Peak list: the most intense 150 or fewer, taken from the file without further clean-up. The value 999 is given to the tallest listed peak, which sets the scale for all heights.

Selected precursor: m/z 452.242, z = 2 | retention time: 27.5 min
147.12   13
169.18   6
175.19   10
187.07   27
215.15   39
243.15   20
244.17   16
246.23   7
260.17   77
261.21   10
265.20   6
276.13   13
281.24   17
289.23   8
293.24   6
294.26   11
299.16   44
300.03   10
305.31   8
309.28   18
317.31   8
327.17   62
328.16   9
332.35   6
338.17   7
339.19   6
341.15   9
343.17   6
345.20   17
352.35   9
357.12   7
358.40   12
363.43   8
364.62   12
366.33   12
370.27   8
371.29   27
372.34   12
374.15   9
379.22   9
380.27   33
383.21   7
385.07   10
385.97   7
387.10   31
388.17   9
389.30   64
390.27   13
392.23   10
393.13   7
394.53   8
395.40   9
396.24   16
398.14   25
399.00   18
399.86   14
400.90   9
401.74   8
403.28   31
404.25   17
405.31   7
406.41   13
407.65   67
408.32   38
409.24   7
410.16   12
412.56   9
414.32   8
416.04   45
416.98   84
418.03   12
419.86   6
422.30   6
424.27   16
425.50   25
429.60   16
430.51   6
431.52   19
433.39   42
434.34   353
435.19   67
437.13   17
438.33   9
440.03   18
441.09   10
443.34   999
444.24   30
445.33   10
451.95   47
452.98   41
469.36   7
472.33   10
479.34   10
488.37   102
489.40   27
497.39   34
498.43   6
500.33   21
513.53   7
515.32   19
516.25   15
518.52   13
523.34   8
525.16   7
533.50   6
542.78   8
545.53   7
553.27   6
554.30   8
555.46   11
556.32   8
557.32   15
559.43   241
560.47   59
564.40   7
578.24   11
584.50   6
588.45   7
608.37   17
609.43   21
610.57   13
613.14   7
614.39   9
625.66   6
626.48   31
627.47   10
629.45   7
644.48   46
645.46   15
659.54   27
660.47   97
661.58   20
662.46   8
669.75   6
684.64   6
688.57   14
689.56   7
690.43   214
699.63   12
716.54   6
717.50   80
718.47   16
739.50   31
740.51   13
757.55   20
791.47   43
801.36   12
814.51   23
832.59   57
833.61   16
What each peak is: 260.17 (y2 +LK), 389.30 (y3 +E), 488.37 (y4 +V), 559.43 (y5 +A), 660.47 (y6 +T), 717.50 (y7 +G), 832.59 (y8 +D), 416.98 (y8^2), 187.07 (b2 +AD), 644.48 (b7), 371.29 (y3-H2O), 814.51 (y8-H2O), 327.17 (b4-H2O), 398.14 (b5-H2O), 497.39 (b6-H2O), 739.50 (b8-H2O), 443.34 (precursor-H2O^2), 390.27 (y3 isotope), 489.40 (y4 isotope), 498.43 (b6-H2O isotope), 560.47 (y5 isotope), 645.46 (b7 isotope), 661.58 (y6 isotope), 718.47 (y7 isotope), 740.51 (b8-H2O isotope), 833.61 (y8 isotope)
Best hit: ADGTAVELK
Confidence in the match: 0.99
Modified residues: none
Monoisotopic mass: 902.4709 Da
Matched intensity: 49%
Bonds covered: 7 of 8
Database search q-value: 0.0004
From protein: Ig-like domain (Group 3) (SAMN02745229_03264, A0A1M6C3D4)
Taxon: Butyrivibrio fibrisolvens
Observed mass: 902.469 Da
Residues the ladder does not order: L8-K9

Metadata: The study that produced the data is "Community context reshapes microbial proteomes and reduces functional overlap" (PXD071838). Protease for the digest: trypsin. For these spectra the fragmentation method was CID. Fragment m/z values are accurate only to about 0.5.